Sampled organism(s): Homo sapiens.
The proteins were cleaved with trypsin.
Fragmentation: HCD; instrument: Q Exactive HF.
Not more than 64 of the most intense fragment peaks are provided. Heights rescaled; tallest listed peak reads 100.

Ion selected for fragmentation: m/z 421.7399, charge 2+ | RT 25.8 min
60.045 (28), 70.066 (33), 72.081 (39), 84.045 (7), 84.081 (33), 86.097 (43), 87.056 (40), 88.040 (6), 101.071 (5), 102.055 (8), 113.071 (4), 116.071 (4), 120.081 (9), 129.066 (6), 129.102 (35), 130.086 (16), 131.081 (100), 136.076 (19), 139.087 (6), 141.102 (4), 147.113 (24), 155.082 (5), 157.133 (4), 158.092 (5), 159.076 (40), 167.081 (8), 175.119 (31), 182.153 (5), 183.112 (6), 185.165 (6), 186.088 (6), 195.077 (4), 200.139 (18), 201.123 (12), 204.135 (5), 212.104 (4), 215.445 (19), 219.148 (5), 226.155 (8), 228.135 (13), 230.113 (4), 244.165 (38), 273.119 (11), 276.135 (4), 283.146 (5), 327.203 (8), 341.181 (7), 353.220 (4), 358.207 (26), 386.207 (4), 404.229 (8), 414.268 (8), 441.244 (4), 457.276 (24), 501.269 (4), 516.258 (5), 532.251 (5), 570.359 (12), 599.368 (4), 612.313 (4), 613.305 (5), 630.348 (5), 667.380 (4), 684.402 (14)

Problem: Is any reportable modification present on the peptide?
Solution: Negative.

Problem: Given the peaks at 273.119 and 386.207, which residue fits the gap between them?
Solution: The interval measures 113.088 and matches leucine or isoleucine (L/I), residue mass 113.084.

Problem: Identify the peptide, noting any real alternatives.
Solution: SANLVNPK
Estimated probability: 99%
Other possibilities: none

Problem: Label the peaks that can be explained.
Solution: 60.045 = a1 | 70.066 = imm. P | 72.081 = imm. V | 84.081 = imm. K-NH3 | 86.097 = imm. L/I | 87.056 = imm. N | 129.102 = y1-H2O | 130.086 = y1-NH3 | 131.081 = a2 | 147.113 = y1 | 158.092 = internal-AN-CO | 159.076 = b2 | 186.088 = internal-AN | 200.139 = internal-NL-CO | 212.104 = internal-NP | 226.155 = y2-H2O | 228.135 = internal-NL | 244.165 = y2 | 273.119 = b3 | 327.203 = internal-NLV | 341.181 = y3-NH3 | 358.207 = y3 | 386.207 = b4 | 441.244 = internal-NLVN | 457.276 = y4 | 570.359 = y5 | 667.380 = y6-NH3 | 684.402 = y6

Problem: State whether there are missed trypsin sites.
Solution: No, none.